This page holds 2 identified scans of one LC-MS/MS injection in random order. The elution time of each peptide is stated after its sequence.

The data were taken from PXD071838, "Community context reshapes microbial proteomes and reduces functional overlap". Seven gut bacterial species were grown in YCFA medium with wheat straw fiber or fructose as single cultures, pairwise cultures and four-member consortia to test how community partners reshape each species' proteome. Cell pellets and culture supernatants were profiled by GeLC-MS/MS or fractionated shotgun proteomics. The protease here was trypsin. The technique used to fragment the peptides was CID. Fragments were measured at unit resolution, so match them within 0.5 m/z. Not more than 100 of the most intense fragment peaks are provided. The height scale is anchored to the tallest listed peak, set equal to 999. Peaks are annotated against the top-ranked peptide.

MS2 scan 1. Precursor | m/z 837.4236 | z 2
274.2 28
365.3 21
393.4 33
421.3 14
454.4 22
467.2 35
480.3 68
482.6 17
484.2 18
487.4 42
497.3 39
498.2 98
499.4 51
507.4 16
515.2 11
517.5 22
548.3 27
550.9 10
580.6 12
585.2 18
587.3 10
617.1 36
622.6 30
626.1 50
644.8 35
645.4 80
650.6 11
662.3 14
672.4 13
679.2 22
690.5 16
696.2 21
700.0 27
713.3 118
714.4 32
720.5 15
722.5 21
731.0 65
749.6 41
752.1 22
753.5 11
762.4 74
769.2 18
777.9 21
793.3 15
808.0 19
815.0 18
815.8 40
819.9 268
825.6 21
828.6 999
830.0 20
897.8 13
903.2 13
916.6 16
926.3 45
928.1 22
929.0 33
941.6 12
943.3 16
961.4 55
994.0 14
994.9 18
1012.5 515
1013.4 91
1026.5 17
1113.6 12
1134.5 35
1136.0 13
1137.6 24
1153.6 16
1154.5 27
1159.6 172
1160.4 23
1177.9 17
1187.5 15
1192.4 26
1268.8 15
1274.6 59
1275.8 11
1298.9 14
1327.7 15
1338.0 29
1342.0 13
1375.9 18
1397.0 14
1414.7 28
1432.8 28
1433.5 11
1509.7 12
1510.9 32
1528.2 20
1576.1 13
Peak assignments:
b(5)-H2O: 497.3
b(5)-NH3: 498.2
y(6): 713.3
y(6) isotope: 714.4
p-H2O++: 828.6
b(9): 961.4
y(9): 1012.5
y(9) isotope: 1013.4
y(10): 1159.6
y(11): 1274.6
y(13): 1432.8
Best candidate: QLGTDFPSDPVEQLK (0.99)
RT (min): 60.5

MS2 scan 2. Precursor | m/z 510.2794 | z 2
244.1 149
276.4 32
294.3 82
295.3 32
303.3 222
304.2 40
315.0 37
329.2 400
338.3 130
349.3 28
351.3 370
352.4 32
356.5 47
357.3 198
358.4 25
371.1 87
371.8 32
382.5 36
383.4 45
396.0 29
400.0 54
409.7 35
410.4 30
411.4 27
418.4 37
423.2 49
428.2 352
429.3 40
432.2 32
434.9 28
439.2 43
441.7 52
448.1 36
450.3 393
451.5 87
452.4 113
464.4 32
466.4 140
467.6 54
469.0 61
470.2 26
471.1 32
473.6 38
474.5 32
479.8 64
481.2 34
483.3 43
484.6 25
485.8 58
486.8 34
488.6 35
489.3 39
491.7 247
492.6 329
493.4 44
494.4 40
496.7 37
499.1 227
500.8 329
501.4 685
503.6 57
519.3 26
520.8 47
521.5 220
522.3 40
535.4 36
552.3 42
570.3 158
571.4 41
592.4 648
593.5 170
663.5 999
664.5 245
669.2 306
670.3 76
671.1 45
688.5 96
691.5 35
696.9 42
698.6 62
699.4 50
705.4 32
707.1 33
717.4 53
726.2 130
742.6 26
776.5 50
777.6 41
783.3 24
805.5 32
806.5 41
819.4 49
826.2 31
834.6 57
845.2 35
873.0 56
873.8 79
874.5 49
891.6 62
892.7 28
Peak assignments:
b(3): 244.1
y(2): 294.3
a(4): 329.2
y(3): 351.3
y(3) isotope: 352.4
b(4): 357.3
b(4) isotope: 358.4
b(5): 428.2
b(5) isotope: 429.3
y(4): 450.3
y(4) isotope: 451.5
b(6): 499.1
p-H2O++: 501.4
y(5): 521.5
y(5) isotope: 522.3
b(7)-H2O: 552.3
b(7): 570.3
b(7) isotope: 571.4
y(6): 592.4
y(6) isotope: 593.5
y(7): 663.5
y(7) isotope: 664.5
b(8): 669.2
b(8) isotope: 670.3
b(9): 726.2
y(8): 776.5
y(9): 891.6
y(9) isotope: 892.7
Best candidate: AGDIAAAVGFK (0.99)
RT (min): 51.9